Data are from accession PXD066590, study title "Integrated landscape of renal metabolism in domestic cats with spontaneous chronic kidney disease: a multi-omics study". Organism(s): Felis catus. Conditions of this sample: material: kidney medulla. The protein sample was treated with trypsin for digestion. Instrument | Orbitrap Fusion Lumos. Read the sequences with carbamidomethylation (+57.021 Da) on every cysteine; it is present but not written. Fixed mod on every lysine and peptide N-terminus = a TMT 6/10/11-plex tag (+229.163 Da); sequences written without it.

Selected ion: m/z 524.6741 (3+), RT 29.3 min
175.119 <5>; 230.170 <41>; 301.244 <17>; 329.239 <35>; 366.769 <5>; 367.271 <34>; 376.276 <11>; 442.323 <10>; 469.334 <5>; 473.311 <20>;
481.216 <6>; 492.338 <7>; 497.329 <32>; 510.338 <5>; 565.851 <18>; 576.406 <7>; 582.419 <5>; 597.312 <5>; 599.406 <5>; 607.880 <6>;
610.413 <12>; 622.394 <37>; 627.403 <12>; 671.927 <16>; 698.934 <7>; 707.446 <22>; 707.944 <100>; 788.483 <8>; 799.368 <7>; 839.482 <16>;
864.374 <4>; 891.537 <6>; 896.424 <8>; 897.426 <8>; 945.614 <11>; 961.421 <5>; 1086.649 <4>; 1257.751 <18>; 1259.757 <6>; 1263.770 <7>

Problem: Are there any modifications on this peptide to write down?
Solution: No, none to report.

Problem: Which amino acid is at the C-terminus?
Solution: Residue: lysine (K).

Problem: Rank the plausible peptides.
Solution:
1. VLGQPDKK (confidence 0.99)

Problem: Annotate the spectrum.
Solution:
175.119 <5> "unassigned"; 230.170 <41> "tag ion"; 301.244 <17> "a1"; 329.239 <35> "b1"; 366.769 <5> "unassigned"; 367.271 <34> "y2(2+)"; 376.276 <11> "y1"; 442.323 <10> "b2"; 469.334 <5> "unassigned"; 473.311 <20> "y4(2+)";
481.216 <6> "unassigned"; 492.338 <7> "unassigned"; 497.329 <32> "unassigned"; 510.338 <5> "unassigned"; 565.851 <18> "y6(2+)"; 576.406 <7> "unassigned"; 582.419 <5> "unassigned"; 597.312 <5> "unassigned"; 599.406 <5> "a4"; 607.880 <6> "unassigned";
610.413 <12> "unassigned"; 622.394 <37> "y7(2+)"; 627.403 <12> "b4"; 671.927 <16> "unassigned"; 698.934 <7> "unassigned"; 707.446 <22> "unassigned"; 707.944 <100> "unassigned"; 788.483 <8> "unassigned"; 799.368 <7> "unassigned"; 839.482 <16> "b6";
864.374 <4> "unassigned"; 891.537 <6> "unassigned"; 896.424 <8> "unassigned"; 897.426 <8> "unassigned"; 945.614 <11> "y4"; 961.421 <5> "unassigned"; 1086.649 <4> "unassigned"; 1257.751 <18> "unassigned"; 1259.757 <6> "unassigned"; 1263.770 <7> "unassigned"

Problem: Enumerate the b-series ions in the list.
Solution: b1, b2, b4 and b6.